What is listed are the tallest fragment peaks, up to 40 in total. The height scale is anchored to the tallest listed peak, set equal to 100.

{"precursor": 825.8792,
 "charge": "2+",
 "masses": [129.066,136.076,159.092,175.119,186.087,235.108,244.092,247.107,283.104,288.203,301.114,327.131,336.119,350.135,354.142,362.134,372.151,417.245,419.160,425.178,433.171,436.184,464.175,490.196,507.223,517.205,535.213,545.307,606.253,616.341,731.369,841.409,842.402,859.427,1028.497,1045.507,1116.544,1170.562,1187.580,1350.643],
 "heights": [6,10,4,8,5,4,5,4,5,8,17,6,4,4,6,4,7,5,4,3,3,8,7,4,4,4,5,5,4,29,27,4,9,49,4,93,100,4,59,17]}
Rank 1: GAGDYAAWQDAQEIR 0.99
PTMs: none
Theoretical neutral mass: 1649.7434 Da
Error: +0.3 ppm
Bond coverage: 13 of 14
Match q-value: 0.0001
Protein's organism: Trichoplusia ni
Neutral mass: 1649.744 Da
Stretches of unproven order: G1-A2
Peaks accounted for: y9+ 1116.544 | y8+ 1045.507 | y10+ 1187.580 | y7+ 859.427 | y5+ 616.341 | y6+ 731.369 | b4+ 301.114 | y11+ 1350.643 | imm Y 136.076 | y7-NH3+ 842.402 | y2+ 288.203 | y1+ 175.119 | a5+ 436.184 | b5+ 464.175 | b2+ 129.066 | y3+ 417.245 | b3+ 186.087 | y4+ 545.307 | b4-H2O+ 283.104 | internal-QD 244.092 | b6+ 535.213 | internal-YA 235.108 | a6+ 507.223 | internal-GDY 336.119 | imm W 159.092 | b7+ 606.253 | y7-H2O+ 841.409 | y10-NH3+ 1170.562 | internal-DYA 350.135 | b6-H2O+ 517.205

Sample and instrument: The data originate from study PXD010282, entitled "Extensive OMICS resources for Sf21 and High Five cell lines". The study covers Spodoptera frugiperda and Trichoplusia ni. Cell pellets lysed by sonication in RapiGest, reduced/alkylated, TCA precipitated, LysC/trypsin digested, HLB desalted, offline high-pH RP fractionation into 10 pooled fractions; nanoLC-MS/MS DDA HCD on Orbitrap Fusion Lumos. Sample details: strain: High Five; material: cells; extract: tryptic peptides, high pH reversed-phase prefractionated; method: MaxQuant Andromeda peak list, HCD FTMS. The protease used was trypsin. Processing: isotope clusters collapsed and converted to charge 1; other peaks left as measured.